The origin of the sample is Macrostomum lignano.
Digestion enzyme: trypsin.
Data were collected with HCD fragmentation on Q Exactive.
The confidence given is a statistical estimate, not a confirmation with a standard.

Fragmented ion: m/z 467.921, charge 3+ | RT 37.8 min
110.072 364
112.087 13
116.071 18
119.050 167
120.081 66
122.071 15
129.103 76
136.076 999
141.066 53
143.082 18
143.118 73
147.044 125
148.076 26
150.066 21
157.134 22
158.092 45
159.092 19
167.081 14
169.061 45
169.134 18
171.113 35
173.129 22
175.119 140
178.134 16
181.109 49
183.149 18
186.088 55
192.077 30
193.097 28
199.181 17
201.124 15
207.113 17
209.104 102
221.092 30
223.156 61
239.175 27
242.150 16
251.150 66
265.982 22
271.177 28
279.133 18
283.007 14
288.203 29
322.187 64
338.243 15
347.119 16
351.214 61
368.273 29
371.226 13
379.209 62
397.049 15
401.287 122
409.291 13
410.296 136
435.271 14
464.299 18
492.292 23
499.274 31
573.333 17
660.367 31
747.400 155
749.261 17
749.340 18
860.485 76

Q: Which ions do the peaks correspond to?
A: 175.119 y1 +R; 288.203 y2 +L; 401.287 y3 +L; 573.333 y5 +GD; 660.367 y6 +S; 747.400 y7 +S; 860.485 y8 +L; 499.274 y9++ +H; 221.092 b2 +YG; 158.092 y1-NH3; 271.177 y2-NH3; 193.097 a2; 143.118 int. GL-CO; 171.113 int. GL; 173.129 int. LS-CO; 181.109 int. AH-CO; 201.124 int. LS; 209.104 int. AH; 223.156 int. HL-CO; 242.150 int. GLA; 251.150 int. HL; 322.187 int. LAH; 347.119 int. SSGD; 379.209 int. GLAH; 435.271 int. LAHL; 110.072 imm(H); 112.087 imm(R-NH3); 136.076 imm(Y)

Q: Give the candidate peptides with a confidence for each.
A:
1) YGLAHLSSGDLLR | confident